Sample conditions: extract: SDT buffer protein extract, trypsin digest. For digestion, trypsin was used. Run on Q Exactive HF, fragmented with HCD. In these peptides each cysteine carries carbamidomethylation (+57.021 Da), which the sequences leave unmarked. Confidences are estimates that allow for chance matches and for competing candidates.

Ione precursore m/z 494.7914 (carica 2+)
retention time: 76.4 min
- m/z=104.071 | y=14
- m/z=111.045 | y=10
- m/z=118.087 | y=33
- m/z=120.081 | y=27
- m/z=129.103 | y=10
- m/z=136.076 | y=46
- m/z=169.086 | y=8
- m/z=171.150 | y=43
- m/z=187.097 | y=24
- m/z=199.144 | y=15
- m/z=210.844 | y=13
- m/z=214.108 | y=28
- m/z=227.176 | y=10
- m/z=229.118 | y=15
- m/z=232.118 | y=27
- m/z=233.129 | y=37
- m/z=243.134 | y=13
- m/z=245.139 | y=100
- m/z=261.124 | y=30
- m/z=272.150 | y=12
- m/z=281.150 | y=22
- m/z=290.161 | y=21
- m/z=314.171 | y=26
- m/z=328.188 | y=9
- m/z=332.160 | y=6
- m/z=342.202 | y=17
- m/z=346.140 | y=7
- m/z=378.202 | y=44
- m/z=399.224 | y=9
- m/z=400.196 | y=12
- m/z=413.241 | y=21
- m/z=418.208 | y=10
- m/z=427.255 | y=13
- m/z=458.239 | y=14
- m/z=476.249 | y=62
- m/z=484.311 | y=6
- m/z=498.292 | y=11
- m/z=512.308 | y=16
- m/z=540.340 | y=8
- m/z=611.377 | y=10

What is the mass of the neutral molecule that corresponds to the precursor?
987.568 Da, the result of (m/z minus 1.00728) times 2.

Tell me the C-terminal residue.
The residue is valine (V).

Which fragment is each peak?
118.09 (y1 +V), 281.15 (y2 +Y), 378.20 (y3 +P), 199.14 (b2 +VV), 314.17 (b3 +D), 427.26 (b4 +L), 540.34 (b5 +L), 611.38 (b6 +A), 171.15 (a2), 328.19 (int. VDL), 332.16 (int. APY), 342.20 (int. DLL), 413.24 (int. DLLA), 136.08 (imm Y)

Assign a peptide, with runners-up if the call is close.
VVDLLAPYV
Certainty: 0.99

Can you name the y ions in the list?
y1, y2 and y3.

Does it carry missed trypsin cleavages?
Missed sites: 0.

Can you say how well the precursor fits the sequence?
Calculation gives m/z 494.7893, hence an error of +4.2 ppm.

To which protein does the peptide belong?
ATP synthase subunit beta (LOC116305101, A0A6P8IV21, Actinia tenebrosa), residues 217 to 225.